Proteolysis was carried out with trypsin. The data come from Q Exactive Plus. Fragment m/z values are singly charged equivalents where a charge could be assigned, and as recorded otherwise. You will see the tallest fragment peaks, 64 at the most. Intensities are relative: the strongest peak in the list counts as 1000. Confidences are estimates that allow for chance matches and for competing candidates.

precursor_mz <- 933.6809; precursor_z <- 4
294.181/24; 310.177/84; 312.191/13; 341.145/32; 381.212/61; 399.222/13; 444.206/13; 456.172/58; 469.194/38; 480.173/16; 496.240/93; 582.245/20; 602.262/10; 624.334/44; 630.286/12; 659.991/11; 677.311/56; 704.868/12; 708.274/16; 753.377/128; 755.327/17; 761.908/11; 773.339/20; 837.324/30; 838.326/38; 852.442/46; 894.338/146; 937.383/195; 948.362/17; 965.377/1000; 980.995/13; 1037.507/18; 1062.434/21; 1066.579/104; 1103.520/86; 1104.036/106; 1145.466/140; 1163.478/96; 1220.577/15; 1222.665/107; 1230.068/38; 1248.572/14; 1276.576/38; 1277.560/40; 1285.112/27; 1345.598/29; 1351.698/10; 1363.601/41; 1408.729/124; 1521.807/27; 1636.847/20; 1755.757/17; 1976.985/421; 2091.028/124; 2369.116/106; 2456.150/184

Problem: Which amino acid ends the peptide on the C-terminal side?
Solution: Lysine, symbol K.

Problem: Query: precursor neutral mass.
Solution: By the relation M = (m/z − 1.00728) × 4, M is 3730.694 Da.

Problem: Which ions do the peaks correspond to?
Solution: internal PTL-H2O (294.181); y(2) (310.177); internal PTL (312.191); internal PNE (341.145); internal PTLS (399.222); internal EKGE (444.206); internal PNED (456.172); internal SYDN (480.173); y(4) (496.240); b(10) 2+ (582.245); y(5) (624.334); internal PTLSYD (677.311); y(13) 2+ (704.868); b(5) (708.274); y(6) (753.377); b(13)-NH3 2+ (755.327); b(6) (837.324); y(7) (852.442); b(7) (894.338); a(8) (937.383); b(8)-NH3 (948.362); b(8) (965.377); y(19)-NH3 2+ (1037.507); b(9) (1062.434); y(9) (1066.579); y(20) 2+ (1103.520); b(10)-H2O (1145.466); b(10) (1163.478); y(11) (1222.665); a(11) (1248.572); b(11) (1276.576); y(23) 2+ (1285.112); b(12)-H2O (1345.598); y(12) (1351.698); b(12) (1363.601); y(13) (1408.729); y(14) (1521.807); y(15) (1636.847); b(15) (1755.757); y(18) (1976.985); y(19) (2091.028); y(21) (2369.116); y(22) (2456.150)

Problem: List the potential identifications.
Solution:
* C(cam)ERDFEGAPTLSYDNPNEDLGEGVTLVEKGEYK (prob. 99%)

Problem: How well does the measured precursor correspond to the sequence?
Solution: With a calculated m/z of 933.6809, the error comes to 0.0 ppm.